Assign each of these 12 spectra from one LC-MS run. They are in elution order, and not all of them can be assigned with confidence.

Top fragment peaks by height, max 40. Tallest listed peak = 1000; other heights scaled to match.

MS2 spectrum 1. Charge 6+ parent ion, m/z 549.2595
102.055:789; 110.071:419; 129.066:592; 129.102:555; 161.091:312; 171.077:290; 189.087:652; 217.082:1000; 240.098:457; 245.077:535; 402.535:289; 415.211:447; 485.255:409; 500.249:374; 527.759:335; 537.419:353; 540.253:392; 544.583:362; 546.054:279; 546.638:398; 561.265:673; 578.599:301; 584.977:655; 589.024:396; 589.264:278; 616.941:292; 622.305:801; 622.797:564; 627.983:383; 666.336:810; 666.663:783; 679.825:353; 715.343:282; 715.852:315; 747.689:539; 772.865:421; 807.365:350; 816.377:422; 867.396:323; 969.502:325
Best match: ENKHTTIAASTSTTDTSDAN[+0.9840]HHPTTEHEKK - 55%
Matched peaks:
102.055:789 a1; 110.071:419 H immonium; 129.066:592 ?; 129.102:555 y1-H2O; 161.091:312 ?; 171.077:290 ?; 189.087:652 ?; 217.082:1000 ?; 240.098:457 ?; 245.077:535 ?; 402.535:289 ?; 415.211:447 y10(3+); 485.255:409 y8(2+); 500.249:374 ?; 527.759:335 ?; 537.419:353 ?; 540.253:392 ?; 544.583:362 y14(3+); 546.054:279 ?; 546.638:398 ?; 561.265:673 ?; 578.599:301 ?; 584.977:655 ?; 589.024:396 ?; 589.264:278 ?; 616.941:292 ?; 622.305:801 y10(2+); 622.797:564 ?; 627.983:383 ?; 666.336:810 ?; 666.663:783 ?; 679.825:353 y11(2+); 715.343:282 y12(2+); 715.852:315 ?; 747.689:539 ?; 772.865:421 y13(2+); 807.365:350 y14-H2O(2+); 816.377:422 y14(2+); 867.396:323 ?; 969.502:325 y8

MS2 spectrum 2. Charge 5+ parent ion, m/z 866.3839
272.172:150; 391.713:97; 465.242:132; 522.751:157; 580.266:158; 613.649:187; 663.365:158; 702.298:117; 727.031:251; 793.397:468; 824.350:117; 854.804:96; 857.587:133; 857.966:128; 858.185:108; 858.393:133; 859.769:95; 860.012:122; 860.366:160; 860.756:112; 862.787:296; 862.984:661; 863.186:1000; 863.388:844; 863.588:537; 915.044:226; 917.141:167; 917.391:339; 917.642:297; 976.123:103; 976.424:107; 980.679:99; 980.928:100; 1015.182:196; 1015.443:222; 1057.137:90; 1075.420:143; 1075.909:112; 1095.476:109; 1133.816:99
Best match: RPSHGKHEDDEDEDEEEDQPRPDHPPQRPSRPEQQE - 60%
Matched peaks:
272.172:150 ?; 391.713:97 b7-H2O(2+); 465.242:132 b8(2+); 522.751:157 b9(2+); 580.266:158 b10(2+); 613.649:187 ?; 663.365:158 b6; 702.298:117 b12(2+); 727.031:251 y18(3+); 793.397:468 y13(2+); 824.350:117 b14(2+); 854.804:96 ?; 857.587:133 ?; 857.966:128 ?; 858.185:108 ?; 858.393:133 ?; 859.769:95 ?; 860.012:122 ?; 860.366:160 ?; 860.756:112 ?; 862.787:296 p-H2O(5+); 862.984:661 p-NH3(5+); 863.186:1000 p-NH3(5+) isotope; 863.388:844 p-NH3(5+) 2nd isotope; 863.588:537 p-NH3(5+) 3rd isotope; 915.044:226 b23(3+); 917.141:167 ?; 917.391:339 ?; 917.642:297 ?; 976.123:103 ?; 976.424:107 ?; 980.679:99 ?; 980.928:100 ?; 1015.182:196 ?; 1015.443:222 ?; 1057.137:90 y26(3+); 1075.420:143 b18(2+); 1075.909:112 ?; 1095.476:109 y27(3+); 1133.816:99 y28(3+)

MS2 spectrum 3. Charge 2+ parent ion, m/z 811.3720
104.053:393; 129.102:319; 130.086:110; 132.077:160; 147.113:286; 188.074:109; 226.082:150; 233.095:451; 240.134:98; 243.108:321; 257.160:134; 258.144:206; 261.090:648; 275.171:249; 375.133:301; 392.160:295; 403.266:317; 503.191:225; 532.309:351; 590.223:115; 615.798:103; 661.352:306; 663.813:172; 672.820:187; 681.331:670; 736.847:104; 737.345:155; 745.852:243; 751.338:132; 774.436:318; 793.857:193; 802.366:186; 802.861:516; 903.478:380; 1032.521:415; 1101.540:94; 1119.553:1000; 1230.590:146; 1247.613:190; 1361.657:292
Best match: MENQSEELEEKQK - 99%
Matched peaks:
104.053:393 M immonium; 129.102:319 y1-H2O; 130.086:110 y1-NH3; 132.077:160 ?; 147.113:286 y1; 188.074:109 ?; 226.082:150 ?; 233.095:451 a2; 240.134:98 ?; 243.108:321 int(NQ); 257.160:134 y2-H2O; 258.144:206 y2-NH3; 261.090:648 b2; 275.171:249 y2; 375.133:301 b3; 392.160:295 ?; 403.266:317 y3; 503.191:225 b4; 532.309:351 y4; 590.223:115 b5; 615.798:103 y10-NH3(2+); 661.352:306 y5; 663.813:172 ?; 672.820:187 y11-NH3(2+); 681.331:670 y11(2+); 736.847:104 y12-H2O(2+); 737.345:155 y12-NH3(2+); 745.852:243 y12(2+); 751.338:132 ?; 774.436:318 y6; 793.857:193 ?; 802.366:186 p-H2O(2+); 802.861:516 p-NH3(2+); 903.478:380 y7; 1032.521:415 y8; 1101.540:94 y9-H2O; 1119.553:1000 y9; 1230.590:146 y10-NH3; 1247.613:190 y10; 1361.657:292 y11

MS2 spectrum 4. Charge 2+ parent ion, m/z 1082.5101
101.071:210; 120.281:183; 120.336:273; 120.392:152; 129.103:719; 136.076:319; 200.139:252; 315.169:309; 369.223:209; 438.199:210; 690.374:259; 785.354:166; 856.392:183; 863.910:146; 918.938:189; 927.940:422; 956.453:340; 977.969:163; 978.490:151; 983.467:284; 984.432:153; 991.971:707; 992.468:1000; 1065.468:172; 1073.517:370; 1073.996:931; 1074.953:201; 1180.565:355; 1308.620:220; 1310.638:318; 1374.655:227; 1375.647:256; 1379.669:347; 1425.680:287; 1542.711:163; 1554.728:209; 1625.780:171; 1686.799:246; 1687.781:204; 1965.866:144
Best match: AKDYGSYAQGRIN[+0.9840]EATQGAY - 95%
Matched peaks:
101.071:210 Q immonium; 120.281:183 ?; 120.336:273 ?; 120.392:152 ?; 129.103:719 ?; 136.076:319 Y immonium; 200.139:252 b2; 315.169:309 b3; 369.223:209 ?; 438.199:210 y4; 690.374:259 ?; 785.354:166 b7; 856.392:183 b8; 863.910:146 b16(2+); 918.938:189 b17-H2O(2+); 927.940:422 b17(2+); 956.453:340 b18(2+); 977.969:163 ?; 978.490:151 ?; 983.467:284 b19-NH3(2+); 984.432:153 b9; 991.971:707 b19(2+); 992.468:1000 b19(2+) isotope; 1065.468:172 ?; 1073.517:370 p-H2O(2+); 1073.996:931 p-NH3(2+); 1074.953:201 ?; 1180.565:355 y11; 1308.620:220 y12; 1310.638:318 b12; 1374.655:227 ?; 1375.647:256 ?; 1379.669:347 y13; 1425.680:287 b13; 1542.711:163 y14; 1554.728:209 b14; 1625.780:171 b15; 1686.799:246 y16; 1687.781:204 ?; 1965.866:144 b19-NH3

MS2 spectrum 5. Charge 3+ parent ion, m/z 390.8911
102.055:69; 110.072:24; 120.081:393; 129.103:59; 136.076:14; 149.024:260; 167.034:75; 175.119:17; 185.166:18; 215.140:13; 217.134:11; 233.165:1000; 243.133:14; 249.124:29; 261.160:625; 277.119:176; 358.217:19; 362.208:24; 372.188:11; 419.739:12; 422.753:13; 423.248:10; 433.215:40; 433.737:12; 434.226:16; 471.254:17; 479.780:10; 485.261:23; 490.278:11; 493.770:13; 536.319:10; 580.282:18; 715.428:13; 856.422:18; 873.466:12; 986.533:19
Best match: no peptide assigned

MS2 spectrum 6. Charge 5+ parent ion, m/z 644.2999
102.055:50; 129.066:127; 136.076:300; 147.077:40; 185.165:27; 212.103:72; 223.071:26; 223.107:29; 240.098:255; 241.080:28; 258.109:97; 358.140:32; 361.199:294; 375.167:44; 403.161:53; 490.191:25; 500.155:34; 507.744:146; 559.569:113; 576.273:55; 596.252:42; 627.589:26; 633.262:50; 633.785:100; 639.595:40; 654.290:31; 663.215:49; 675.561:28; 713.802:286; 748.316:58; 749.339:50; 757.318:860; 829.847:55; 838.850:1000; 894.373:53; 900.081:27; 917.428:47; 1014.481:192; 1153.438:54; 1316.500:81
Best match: HINMADKELKEEQHSC[+57.0215]DHPPASWDWR picked at isotope +1 - 80%; HIN[+0.9840]MADKELKEEQHSC[+57.0215]DHPPASWDWR - 5%
The extra dalton could be deamidation or an isotope peak.
Matched peaks, assuming the first:
102.055:50 E immonium; 129.066:127 ?; 136.076:300 ?; 147.077:40 ?; 185.165:27 ?; 212.103:72 ?; 223.071:26 ?; 223.107:29 ?; 240.098:255 int(EQ-H2O); 241.080:28 ?; 258.109:97 int(EQ); 358.140:32 ?; 361.199:294 y2; 375.167:44 ?; 403.161:53 ?; 490.191:25 ?; 500.155:34 int(HSC[+57.0215]D); 507.744:146 y8(2+); 559.569:113 ?; 576.273:55 y9(2+); 596.252:42 ?; 627.589:26 ?; 633.262:50 ?; 633.785:100 y10(2+); 639.595:40 ?; 654.290:31 int(PPASWD); 663.215:49 ?; 675.561:28 ?; 713.802:286 y11(2+); 748.316:58 y12-H2O(2+); 749.339:50 y5; 757.318:860 y12(2+); 829.847:55 ?; 838.850:1000 ?; 894.373:53 ?; 900.081:27 ?; 917.428:47 y7; 1014.481:192 y8; 1153.438:54 ?; 1316.500:81 ?

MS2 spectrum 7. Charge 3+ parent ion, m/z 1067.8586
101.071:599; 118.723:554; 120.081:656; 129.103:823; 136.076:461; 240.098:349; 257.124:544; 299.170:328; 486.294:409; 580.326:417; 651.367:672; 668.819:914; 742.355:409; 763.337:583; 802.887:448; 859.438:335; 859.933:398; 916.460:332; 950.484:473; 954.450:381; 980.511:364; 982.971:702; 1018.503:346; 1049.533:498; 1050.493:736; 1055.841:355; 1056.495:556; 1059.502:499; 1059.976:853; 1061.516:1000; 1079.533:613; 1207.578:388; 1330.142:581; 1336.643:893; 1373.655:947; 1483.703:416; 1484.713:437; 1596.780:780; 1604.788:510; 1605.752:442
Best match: unassigned

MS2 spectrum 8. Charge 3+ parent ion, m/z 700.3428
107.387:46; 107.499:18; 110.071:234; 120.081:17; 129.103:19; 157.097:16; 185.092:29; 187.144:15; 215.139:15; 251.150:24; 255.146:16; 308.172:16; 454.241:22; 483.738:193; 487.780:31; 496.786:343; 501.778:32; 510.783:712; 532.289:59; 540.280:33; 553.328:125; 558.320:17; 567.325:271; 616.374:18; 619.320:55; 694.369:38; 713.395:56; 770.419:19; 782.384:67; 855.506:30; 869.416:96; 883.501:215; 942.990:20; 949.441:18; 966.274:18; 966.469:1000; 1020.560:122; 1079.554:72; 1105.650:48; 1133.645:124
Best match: IYHEVFAC[+57.0215]IPNN[+0.9840]QIHSR - 30%; IYHEVFAC[+57.0215]IPNNQ[+0.9840]IHSR - 15%; IYHEVFAC[+57.0215]IPN[+0.9840]NQIHSR - 15%
These differ only in where the modification sits.
Matched peaks, assuming the first:
107.387:46 ?; 107.499:18 ?; 110.071:234 H immonium; 120.081:17 F immonium; 129.103:19 ?; 157.097:16 ?; 185.092:29 ?; 187.144:15 ?; 215.139:15 ?; 251.150:24 ?; 255.146:16 ?; 308.172:16 ?; 454.241:22 ?; 483.738:193 y8(2+); 487.780:31 ?; 496.786:343 ?; 501.778:32 ?; 510.783:712 ?; 532.289:59 ?; 540.280:33 y9(2+); 553.328:125 ?; 558.320:17 ?; 567.325:271 ?; 616.374:18 ?; 619.320:55 ?; 694.369:38 ?; 713.395:56 ?; 770.419:19 ?; 782.384:67 ?; 855.506:30 ?; 869.416:96 y7; 883.501:215 ?; 942.990:20 ?; 949.441:18 y8-NH3; 966.274:18 ?; 966.469:1000 y8; 1020.560:122 ?; 1079.554:72 y9; 1105.650:48 ?; 1133.645:124 ?

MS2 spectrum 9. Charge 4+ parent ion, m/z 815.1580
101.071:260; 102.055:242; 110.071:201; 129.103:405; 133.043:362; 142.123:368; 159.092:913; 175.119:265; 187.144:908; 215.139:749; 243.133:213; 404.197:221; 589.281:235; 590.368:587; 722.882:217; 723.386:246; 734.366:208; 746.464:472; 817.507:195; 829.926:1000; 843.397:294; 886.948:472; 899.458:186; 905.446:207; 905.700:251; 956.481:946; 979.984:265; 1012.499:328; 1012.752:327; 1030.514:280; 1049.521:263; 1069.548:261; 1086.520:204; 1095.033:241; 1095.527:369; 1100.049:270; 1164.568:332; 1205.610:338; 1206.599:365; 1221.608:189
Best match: NRIESEGGLIETWNPNNKPFQC[+57.0215]AGVALSR - 90%
Matched peaks:
101.071:260 Q immonium; 102.055:242 E immonium; 110.071:201 ?; 129.103:405 ?; 133.043:362 C(cam) immonium; 142.123:368 ?; 159.092:913 W immonium; 175.119:265 y1; 187.144:908 ?; 215.139:749 ?; 243.133:213 ?; 404.197:221 ?; 589.281:235 ?; 590.368:587 ?; 722.882:217 ?; 723.386:246 ?; 734.366:208 b13-H2O(2+); 746.464:472 ?; 817.507:195 ?; 829.926:1000 y15(2+); 843.397:294 b8; 886.948:472 y16(2+); 899.458:186 ?; 905.446:207 ?; 905.700:251 ?; 956.481:946 b9; 979.984:265 y17(2+); 1012.499:328 ?; 1012.752:327 ?; 1030.514:280 y18(2+); 1049.521:263 ?; 1069.548:261 ?; 1086.520:204 y19-NH3(2+); 1095.033:241 y19(2+); 1095.527:369 y19(2+) isotope; 1100.049:270 ?; 1164.568:332 ?; 1205.610:338 y11; 1206.599:365 ?; 1221.608:189 ?

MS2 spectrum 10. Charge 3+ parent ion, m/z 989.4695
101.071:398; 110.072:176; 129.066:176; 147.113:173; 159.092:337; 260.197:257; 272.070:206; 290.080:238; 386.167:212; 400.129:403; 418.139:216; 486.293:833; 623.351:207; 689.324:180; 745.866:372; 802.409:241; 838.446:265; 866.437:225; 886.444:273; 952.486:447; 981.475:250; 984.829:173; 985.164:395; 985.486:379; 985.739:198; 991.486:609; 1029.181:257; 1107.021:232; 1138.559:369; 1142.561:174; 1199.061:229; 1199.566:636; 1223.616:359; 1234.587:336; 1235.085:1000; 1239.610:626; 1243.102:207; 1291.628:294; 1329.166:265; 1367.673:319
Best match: AADQIAGQTFNDVGRFDEEEGVVN[+0.9840]VER - 20%; AADQIAGQTFN[+0.9840]DVGRFDEEEGVVNVER - 15%; AADQIAGQ[+0.9840]TFNDVGRFDEEEGVVNVER - 10%
These differ only in where the modification sits.
Matched peaks, assuming the first:
101.071:398 Q immonium; 110.072:176 ?; 129.066:176 ?; 147.113:173 ?; 159.092:337 ?; 260.197:257 ?; 272.070:206 ?; 290.080:238 ?; 386.167:212 b4; 400.129:403 ?; 418.139:216 ?; 486.293:833 ?; 623.351:207 ?; 689.324:180 ?; 745.866:372 ?; 802.409:241 ?; 838.446:265 ?; 866.437:225 ?; 886.444:273 ?; 952.486:447 ?; 981.475:250 ?; 984.829:173 ?; 985.164:395 ?; 985.486:379 b10-H2O; 985.739:198 ?; 991.486:609 ?; 1029.181:257 ?; 1107.021:232 ?; 1138.559:369 ?; 1142.561:174 ?; 1199.061:229 y21(2+); 1199.566:636 y21(2+) isotope; 1223.616:359 ?; 1234.587:336 y22(2+); 1235.085:1000 ?; 1239.610:626 ?; 1243.102:207 ?; 1291.628:294 ?; 1329.166:265 ?; 1367.673:319 ?

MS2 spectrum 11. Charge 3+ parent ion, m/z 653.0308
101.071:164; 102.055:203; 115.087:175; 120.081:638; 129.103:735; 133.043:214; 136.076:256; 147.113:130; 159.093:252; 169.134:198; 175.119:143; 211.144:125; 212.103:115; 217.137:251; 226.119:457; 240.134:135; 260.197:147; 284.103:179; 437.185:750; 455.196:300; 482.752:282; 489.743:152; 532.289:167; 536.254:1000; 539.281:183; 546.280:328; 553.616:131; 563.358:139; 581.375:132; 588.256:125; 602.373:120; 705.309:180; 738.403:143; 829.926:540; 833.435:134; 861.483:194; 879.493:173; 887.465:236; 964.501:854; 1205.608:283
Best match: EKPIIPNSLPETVYDIK picked at isotope +1 - 90%
Matched peaks:
101.071:164 ?; 102.055:203 a1; 115.087:175 ?; 120.081:638 ?; 129.103:735 y1-H2O; 133.043:214 ?; 136.076:256 Y immonium; 147.113:130 y1; 159.093:252 ?; 169.134:198 ?; 175.119:143 ?; 211.144:125 ?; 212.103:115 ?; 217.137:251 ?; 226.119:457 ?; 240.134:135 b2-H2O; 260.197:147 y2; 284.103:179 ?; 437.185:750 ?; 455.196:300 ?; 482.752:282 y8(2+); 489.743:152 ?; 532.289:167 ?; 536.254:1000 ?; 539.281:183 ?; 546.280:328 ?; 553.616:131 ?; 563.358:139 b5-H2O; 581.375:132 ?; 588.256:125 ?; 602.373:120 ?; 705.309:180 int(PETVYD); 738.403:143 y6; 829.926:540 ?; 833.435:134 ?; 861.483:194 b8-H2O; 879.493:173 b8; 887.465:236 ?; 964.501:854 y8; 1205.608:283 ?

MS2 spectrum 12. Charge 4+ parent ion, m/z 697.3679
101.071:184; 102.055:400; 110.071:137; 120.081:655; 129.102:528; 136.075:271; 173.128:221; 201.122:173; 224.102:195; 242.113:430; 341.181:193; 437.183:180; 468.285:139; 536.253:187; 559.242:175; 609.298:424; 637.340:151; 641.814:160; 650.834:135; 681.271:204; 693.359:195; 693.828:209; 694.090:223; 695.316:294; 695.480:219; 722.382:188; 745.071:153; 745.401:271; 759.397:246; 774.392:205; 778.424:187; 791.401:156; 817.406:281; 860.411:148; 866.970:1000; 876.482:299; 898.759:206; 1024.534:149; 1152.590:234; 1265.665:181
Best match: C[+39.9949]PLTVVQSRNELDKGIGTIISSPYR - 35%
Matched peaks:
101.071:184 Q immonium; 102.055:400 E immonium; 110.071:137 ?; 120.081:655 ?; 129.102:528 ?; 136.075:271 Y immonium; 173.128:221 ?; 201.122:173 ?; 224.102:195 ?; 242.113:430 ?; 341.181:193 ?; 437.183:180 b4-H2O; 468.285:139 ?; 536.253:187 b5-H2O; 559.242:175 ?; 609.298:424 y5; 637.340:151 ?; 641.814:160 ?; 650.834:135 ?; 681.271:204 ?; 693.359:195 ?; 693.828:209 ?; 694.090:223 ?; 695.316:294 ?; 695.480:219 ?; 722.382:188 y6; 745.071:153 y20(3+); 745.401:271 y20(3+) isotope; 759.397:246 ?; 774.392:205 ?; 778.424:187 ?; 791.401:156 ?; 817.406:281 ?; 860.411:148 ?; 866.970:1000 ?; 876.482:299 ?; 898.759:206 ?; 1024.534:149 b9; 1152.590:234 ?; 1265.665:181 ?

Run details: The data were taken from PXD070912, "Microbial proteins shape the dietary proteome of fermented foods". Proteins were proteolysed with trypsin. The peptide ions were fragmented by HCD; the mass spectrometer was Orbitrap Exploris 480.